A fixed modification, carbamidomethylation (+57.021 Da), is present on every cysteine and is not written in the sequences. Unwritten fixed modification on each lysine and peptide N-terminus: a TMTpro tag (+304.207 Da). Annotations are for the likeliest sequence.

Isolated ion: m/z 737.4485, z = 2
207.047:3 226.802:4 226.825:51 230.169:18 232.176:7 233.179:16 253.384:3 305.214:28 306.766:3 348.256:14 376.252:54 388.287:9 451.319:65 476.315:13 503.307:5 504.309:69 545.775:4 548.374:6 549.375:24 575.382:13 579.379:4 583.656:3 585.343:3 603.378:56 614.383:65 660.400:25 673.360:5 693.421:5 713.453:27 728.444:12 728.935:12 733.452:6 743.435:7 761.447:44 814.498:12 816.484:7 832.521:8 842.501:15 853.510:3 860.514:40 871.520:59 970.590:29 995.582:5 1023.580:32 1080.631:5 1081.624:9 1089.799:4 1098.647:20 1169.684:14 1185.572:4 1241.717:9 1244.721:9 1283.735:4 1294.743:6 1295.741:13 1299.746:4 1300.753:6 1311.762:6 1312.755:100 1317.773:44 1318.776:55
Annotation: y1+ +K = 451.319, y2+ +Y = 614.383, y3+ +V = 713.453, y4+ +T = 814.498, y5+ +G = 871.520, y6+ +V = 970.590, y7+ +Q = 1098.647, b1+ +A = 376.252, b2+ +Q = 504.309, b3+ +V = 603.378, b4+ +G = 660.400, b5+ +T = 761.447, b6+ +V = 860.514, b7+ +Y = 1023.580, y5-H2O+ = 853.510, y7-H2O+ = 1080.631, y7-NH3+ = 1081.624, b5-H2O+ = 743.435, b6-H2O+ = 842.501, a1+ = 348.256, a2+ = 476.315, a3+ = 575.382, a5+ = 733.452, a6+ = 832.521, a7+ = 995.582, p-H2O++ = 728.444, p-NH3++ = 728.935, intact tag = 305.214
Possible peptides:
  AQVGTVYK (0.99)
Error: -1.6 ppm | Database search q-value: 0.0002 | Observed mass: 1472.882 Da

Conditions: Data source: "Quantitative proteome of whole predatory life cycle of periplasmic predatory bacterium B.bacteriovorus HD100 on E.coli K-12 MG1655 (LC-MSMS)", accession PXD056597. The sample comes from Bdellovibrio bacteriovorus HD100. Cell pellets boiled in SDS/DTT, SP3 cleanup, trypsin digestion, TMTpro 18-plex labelling with pooled reference, high-pH reversed-phase prefractionation into 9 pools, nano-LC C18 DDA on Orbitrap with HCD. Sample conditions: strain: HD100 and K-12 MG1655; material: cell pellet; genotype: wild type; medium: Ca/HEPES buffer. Digestion: trypsin. Mass spectrometer: Orbitrap Fusion Lumos.